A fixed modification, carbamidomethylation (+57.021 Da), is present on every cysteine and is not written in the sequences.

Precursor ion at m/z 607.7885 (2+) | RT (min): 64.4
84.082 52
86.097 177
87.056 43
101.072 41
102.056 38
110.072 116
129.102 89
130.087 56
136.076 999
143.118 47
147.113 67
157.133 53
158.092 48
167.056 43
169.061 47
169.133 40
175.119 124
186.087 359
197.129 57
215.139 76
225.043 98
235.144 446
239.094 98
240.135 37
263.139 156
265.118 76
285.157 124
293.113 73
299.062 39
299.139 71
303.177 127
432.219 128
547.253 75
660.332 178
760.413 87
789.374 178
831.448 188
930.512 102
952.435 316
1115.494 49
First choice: VYYELDEQR
Confidence in the match: 99%
Mods: none
Chemical formula: C54H79N13O19
Monoisotopic mass: 1213.5615 Da
Precursor neutral mass: 1213.562 Da
What each peak is: 86.097 = imm L/I, 101.072 = imm Q, 102.056 = imm E, 136.076 = imm Y, 158.092 = y1-NH3, 175.119 = y1, 235.144 = a2, 263.139 = b2, 265.118 = y4-H2O 2+, 293.113 = internal-YE, 303.177 = y2, 432.219 = y3, 660.332 = y5, 789.374 = y6, 952.435 = y7, 1115.494 = y8

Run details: The origin of the sample is Glycine max. Sample details: material: leaf; setting: growth chamber, vermiculite; time: 28 days after planting. Peptides were generated by digestion with trypsin. Instrument used: Q Exactive HF.